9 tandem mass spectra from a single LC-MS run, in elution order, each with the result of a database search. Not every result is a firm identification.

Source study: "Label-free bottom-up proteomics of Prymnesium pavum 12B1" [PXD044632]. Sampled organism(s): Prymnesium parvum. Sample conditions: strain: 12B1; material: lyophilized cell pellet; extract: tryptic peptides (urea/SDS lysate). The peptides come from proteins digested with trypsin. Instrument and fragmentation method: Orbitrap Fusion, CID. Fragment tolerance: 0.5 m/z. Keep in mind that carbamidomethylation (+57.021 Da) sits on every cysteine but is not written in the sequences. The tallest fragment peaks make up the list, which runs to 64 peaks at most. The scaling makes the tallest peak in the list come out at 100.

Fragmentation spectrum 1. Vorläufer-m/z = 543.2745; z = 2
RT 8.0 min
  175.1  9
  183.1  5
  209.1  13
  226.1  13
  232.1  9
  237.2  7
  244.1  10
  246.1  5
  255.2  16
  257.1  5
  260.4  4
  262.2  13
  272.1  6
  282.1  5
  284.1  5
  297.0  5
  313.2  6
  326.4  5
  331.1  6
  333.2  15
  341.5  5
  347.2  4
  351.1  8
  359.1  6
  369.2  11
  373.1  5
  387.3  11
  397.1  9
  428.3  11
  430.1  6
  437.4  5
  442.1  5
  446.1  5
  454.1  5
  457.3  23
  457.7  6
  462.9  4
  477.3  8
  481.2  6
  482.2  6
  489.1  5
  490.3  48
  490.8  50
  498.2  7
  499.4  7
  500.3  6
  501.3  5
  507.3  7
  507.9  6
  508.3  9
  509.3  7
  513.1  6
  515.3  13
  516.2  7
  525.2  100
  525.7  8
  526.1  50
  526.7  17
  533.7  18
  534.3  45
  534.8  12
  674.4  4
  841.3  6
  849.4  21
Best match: no peptide assigned

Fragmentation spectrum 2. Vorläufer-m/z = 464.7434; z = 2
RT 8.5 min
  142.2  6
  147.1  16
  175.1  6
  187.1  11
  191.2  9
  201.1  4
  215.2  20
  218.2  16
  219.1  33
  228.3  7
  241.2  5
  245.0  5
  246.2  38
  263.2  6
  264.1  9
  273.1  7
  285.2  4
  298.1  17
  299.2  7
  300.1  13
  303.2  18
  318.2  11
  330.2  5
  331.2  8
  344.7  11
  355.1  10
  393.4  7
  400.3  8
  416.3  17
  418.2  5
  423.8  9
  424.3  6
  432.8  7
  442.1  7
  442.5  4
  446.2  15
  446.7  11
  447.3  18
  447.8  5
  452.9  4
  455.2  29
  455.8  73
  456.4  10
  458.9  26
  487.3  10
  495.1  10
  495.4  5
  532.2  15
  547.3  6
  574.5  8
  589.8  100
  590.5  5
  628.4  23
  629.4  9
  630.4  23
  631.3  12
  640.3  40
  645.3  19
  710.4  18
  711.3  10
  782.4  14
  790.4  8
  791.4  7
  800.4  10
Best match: PWEGQLAK, 25% or GEAPAERAK, 25%
The evidence is split between these peptides.
Peak assignments, taking the likeliest candidate: y1 (147.1); y2-17 (201.1); y2 (218.2); y3 (331.2); y7^2+ (416.3); parent-18^2+ (455.8); y6 (645.3); b7 (782.4)

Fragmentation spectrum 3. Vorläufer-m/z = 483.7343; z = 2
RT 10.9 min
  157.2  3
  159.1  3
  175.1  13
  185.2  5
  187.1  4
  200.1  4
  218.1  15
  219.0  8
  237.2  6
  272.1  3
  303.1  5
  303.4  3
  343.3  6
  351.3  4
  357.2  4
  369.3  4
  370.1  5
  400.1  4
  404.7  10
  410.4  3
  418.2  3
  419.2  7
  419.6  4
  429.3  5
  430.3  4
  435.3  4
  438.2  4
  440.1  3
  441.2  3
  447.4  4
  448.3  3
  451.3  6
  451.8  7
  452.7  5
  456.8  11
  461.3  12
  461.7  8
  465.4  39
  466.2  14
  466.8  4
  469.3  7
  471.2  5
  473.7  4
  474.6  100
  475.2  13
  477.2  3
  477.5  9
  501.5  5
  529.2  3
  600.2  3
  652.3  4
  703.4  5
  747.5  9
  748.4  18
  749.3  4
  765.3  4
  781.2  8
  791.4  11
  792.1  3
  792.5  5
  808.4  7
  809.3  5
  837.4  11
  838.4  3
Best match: unassigned

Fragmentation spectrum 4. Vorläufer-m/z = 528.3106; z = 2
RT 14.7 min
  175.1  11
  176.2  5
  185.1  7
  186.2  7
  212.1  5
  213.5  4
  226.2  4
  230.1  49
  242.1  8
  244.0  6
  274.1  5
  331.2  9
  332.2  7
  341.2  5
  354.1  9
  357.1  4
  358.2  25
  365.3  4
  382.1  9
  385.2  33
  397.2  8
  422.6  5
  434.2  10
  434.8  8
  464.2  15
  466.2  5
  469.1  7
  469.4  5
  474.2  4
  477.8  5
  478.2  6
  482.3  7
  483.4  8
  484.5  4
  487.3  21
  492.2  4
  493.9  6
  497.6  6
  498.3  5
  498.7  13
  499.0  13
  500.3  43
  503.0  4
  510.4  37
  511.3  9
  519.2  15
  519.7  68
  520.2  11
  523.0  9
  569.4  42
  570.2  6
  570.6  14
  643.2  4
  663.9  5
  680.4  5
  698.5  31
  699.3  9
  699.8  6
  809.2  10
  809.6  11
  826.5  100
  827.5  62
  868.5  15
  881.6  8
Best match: TKQEPVVVR, 90%
Peak assignments: y1 (175.1); b2-18 (212.1); b2 (230.1); y2 (274.1); b3-17 (341.2); b3 (358.2); y8^2+ (477.8); b4 (487.3); parent-18^2+ (519.7); y5 (569.4); y5 M+1 (570.2); y6-18 (680.4); y6 (698.5); y6 M+1 (699.3); y7 (826.5); y7 M+1 (827.5); b8 (881.6)

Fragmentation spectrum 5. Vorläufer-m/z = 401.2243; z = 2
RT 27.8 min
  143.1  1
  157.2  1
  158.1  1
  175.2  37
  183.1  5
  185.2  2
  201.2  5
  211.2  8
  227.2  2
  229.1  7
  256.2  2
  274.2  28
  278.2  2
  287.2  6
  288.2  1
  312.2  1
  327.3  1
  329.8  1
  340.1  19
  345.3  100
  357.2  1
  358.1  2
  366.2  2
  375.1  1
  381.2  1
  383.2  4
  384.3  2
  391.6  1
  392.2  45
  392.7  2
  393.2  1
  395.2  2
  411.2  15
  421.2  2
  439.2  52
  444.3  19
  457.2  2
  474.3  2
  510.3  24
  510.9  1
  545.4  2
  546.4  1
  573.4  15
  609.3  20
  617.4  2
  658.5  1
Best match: EVEVAVR, 85%
Peak assignments: y1 (175.2); a2 (201.2); b2-18 (211.2); b2 (229.1); y2 (274.2); y5-18^2+ (278.2); y5^2+ (287.2); b3-18 (340.1); y3 (345.3); parent-18^2+ (392.2); b4-18 (439.2); y4 (444.3); b5-18 (510.3); y5 (573.4); b6-18 (609.3)

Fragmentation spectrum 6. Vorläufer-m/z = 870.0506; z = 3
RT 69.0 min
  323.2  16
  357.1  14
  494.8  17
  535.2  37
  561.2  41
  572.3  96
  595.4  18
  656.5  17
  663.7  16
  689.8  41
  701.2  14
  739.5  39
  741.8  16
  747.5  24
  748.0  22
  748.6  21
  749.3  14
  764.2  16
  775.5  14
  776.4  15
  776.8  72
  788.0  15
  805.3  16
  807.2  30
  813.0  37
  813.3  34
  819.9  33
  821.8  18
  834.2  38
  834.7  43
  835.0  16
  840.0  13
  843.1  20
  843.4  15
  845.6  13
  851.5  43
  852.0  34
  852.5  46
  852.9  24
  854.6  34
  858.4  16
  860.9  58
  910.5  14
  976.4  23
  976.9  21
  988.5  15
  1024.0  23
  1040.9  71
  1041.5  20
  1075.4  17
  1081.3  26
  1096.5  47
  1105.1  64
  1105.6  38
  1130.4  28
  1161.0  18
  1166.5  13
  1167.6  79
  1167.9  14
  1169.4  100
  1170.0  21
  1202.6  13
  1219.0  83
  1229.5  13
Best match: unidentified

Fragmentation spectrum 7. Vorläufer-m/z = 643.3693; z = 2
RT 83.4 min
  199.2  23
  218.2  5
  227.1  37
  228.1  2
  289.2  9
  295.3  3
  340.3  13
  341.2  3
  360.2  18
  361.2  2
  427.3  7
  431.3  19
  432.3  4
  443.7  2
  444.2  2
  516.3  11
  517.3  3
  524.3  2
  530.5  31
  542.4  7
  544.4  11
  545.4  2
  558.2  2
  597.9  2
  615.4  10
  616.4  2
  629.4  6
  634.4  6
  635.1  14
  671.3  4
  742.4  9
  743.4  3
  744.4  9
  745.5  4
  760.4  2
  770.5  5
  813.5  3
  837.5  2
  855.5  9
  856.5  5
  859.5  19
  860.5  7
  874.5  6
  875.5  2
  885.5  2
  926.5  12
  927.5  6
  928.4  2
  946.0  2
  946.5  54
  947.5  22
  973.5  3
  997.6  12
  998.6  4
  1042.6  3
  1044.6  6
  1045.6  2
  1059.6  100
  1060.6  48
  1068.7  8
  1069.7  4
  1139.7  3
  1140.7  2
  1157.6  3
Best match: not identified

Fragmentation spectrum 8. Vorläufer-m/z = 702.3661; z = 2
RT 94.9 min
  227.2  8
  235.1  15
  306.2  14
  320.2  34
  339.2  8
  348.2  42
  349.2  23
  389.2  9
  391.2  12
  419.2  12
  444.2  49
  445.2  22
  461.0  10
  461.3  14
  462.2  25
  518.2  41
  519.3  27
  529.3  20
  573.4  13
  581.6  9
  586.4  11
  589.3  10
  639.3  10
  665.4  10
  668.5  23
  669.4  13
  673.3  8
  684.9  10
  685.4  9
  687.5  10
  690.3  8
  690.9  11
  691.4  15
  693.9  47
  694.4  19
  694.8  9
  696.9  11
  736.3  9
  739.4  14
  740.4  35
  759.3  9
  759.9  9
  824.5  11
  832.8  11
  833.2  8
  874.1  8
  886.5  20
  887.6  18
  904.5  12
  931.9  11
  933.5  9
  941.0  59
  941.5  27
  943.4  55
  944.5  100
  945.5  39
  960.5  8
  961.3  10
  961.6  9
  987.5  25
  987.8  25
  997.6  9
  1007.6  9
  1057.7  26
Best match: no confident match

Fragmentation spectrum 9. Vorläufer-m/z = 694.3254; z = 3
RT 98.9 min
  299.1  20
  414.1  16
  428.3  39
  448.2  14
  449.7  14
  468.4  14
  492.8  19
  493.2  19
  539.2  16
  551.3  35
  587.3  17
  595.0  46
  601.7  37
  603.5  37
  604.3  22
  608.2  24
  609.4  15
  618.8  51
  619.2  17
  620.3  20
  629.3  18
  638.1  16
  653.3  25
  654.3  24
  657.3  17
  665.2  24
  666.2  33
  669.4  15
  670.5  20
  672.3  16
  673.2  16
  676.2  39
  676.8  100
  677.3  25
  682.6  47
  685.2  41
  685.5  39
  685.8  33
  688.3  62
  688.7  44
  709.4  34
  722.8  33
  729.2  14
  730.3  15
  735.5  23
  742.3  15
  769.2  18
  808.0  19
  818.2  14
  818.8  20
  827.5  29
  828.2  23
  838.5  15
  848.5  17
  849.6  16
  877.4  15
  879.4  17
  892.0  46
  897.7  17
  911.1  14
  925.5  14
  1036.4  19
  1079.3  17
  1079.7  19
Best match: none found